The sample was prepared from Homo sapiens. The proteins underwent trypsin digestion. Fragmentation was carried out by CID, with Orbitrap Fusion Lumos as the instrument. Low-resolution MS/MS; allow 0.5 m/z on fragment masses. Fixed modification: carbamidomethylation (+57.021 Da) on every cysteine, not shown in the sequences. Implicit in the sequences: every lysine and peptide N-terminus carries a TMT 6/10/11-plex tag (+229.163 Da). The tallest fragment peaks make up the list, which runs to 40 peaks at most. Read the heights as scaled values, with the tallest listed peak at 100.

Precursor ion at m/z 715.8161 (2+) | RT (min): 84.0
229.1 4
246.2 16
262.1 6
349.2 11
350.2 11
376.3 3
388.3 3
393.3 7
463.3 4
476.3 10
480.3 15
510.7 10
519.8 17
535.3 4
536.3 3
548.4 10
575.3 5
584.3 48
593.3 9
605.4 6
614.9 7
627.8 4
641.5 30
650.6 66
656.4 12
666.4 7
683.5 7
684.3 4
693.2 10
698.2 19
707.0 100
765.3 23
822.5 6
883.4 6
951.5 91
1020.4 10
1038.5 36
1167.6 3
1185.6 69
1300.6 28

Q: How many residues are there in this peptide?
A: It has 11 residues.

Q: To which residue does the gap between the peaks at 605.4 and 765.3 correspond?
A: They sit 159.9 apart, and that matches cysteine (C) with carbamidomethylation (residue mass 160.0).

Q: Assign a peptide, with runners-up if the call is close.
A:
* GTCGCGESFNI	0.99

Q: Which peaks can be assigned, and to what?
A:
m/z 229.1: y2-NH3
m/z 246.2: y2
m/z 376.3: y3-NH3
m/z 388.3: b2
m/z 393.3: y3
m/z 463.3: y4-NH3
m/z 480.3: y4
m/z 548.4: b3
m/z 605.4: b4
m/z 666.4: y6
m/z 707.0: precursor-H2O^2
m/z 765.3: b5
m/z 822.5: b6
m/z 883.4: y8
m/z 951.5: b7
m/z 1020.4: b8-H2O
m/z 1038.5: b8
m/z 1167.6: b9-H2O
m/z 1185.6: b9